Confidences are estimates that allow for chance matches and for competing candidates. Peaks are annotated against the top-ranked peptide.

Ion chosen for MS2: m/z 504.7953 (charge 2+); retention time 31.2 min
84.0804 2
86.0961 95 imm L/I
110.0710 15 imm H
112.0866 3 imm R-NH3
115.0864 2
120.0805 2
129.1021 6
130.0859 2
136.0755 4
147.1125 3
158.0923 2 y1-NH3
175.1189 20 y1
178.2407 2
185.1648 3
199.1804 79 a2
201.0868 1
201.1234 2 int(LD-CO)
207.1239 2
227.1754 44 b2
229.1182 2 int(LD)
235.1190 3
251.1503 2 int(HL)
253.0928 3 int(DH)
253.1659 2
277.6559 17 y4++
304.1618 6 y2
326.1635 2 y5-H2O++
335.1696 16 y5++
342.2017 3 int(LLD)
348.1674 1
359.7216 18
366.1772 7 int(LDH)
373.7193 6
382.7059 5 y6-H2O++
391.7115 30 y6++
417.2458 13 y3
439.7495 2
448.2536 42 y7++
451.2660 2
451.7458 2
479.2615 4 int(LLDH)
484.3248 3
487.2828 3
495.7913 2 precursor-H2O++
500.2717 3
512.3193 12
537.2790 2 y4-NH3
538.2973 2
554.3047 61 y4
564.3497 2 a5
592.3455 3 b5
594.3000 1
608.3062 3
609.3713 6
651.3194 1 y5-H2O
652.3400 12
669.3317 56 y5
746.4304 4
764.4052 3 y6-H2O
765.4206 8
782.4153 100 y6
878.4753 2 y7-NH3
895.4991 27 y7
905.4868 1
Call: ILLDHLER [0.99]
Formula: C45H77N13O13; Calculated mass: 1007.5764 Da; Error: -0.3 ppm; Explained intensity: 85%; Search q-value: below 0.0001; Measured neutral mass: 1007.576 Da; Stretches of unproven order: none
Further peaks fit a co-eluting peptide: LRLEPHLNVTYR, 3+, precursor 504.29. Ions: b4 (512.3193); y4 (538.2973); b5 (609.3713); y5 (652.3400); b6 (746.4304); y6 (765.4206)

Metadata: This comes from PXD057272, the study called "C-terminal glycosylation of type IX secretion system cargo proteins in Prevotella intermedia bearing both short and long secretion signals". The specimen is from Prevotella intermedia ATCC 25611 = DSM 20706. The sample: strain: ATCC 25611; medium: brain-heart infusion and tryptic soy broth with hemin, vitamin K and cysteine; time: 24 h growth. Proteins were subjected to digestion with trypsin. Mass spectrometer used: Orbitrap Fusion Lumos.